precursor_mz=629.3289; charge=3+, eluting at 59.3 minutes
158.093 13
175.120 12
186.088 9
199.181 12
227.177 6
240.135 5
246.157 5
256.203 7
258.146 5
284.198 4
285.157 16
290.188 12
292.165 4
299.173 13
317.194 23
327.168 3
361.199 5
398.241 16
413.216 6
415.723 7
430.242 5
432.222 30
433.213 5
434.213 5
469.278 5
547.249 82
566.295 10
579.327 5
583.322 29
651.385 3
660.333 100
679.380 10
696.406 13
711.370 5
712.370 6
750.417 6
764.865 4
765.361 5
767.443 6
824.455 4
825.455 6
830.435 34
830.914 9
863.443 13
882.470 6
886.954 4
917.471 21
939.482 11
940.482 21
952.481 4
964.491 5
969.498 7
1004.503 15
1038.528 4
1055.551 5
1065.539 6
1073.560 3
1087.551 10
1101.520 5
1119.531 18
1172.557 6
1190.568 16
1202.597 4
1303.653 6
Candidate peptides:
1) NALNK[Acetyl]LADSSK[Acetyl]LDDAAR	90%
Modifications: acetylation on K5 and acetylation on K11
Elemental formula: C78H132N24O30
Calculated mass: 1884.9541 Da
Matched intensity: 76%
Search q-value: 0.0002
From protein: UTP--glucose-1-phosphate uridylyltransferase (UGP1, P32861)
Measured neutral mass: 1884.965 Da
Fragment annotation: 660.333 is y6 | 547.249 is y5 | 830.435 is y7 | 432.222 is y4 | 583.322 is b5 | 317.194 is y3 | 917.471 is y8 | 1119.531 is y10 | 398.241 is internal LNK[Acetyl] | 285.157 is internal NK[Acetyl] | 1190.568 is y11 | 1004.503 is y9 | 158.093 is a2 | 696.406 is b6 | 299.173 is b3 | 175.120 is y1 | 566.295 is b5-NH3 | 679.380 is b6-NH3 | 186.088 is b2 | 969.498 is b9 | 256.203 is internal K[Acetyl]L-CO | 415.723 is y7^2+ | 750.417 is b7-NH3 | 882.470 is b8 | 1303.653 is y12 | 1172.557 is y11-H2O | 767.443 is b7 | 413.216 is b4 | 469.278 is internal ALNK[Acetyl] | 240.135 is internal SK[Acetyl]-H2O | 258.146 is internal SK[Acetyl] | 1101.520 is y10-H2O | 246.157 is y2 | 284.198 is internal K[Acetyl]L | 1038.528 is b10-H2O | 292.165 is b5^2+ | 952.481 is b9-NH3

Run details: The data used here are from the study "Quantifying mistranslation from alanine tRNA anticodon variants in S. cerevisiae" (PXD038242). Source species: Saccharomyces cerevisiae. Recorded for this sample: material: cells; medium: medium lacking leucine and uracil. Protease used: trypsin. Recorded with HCD fragmentation (instrument: Orbitrap Eclipse).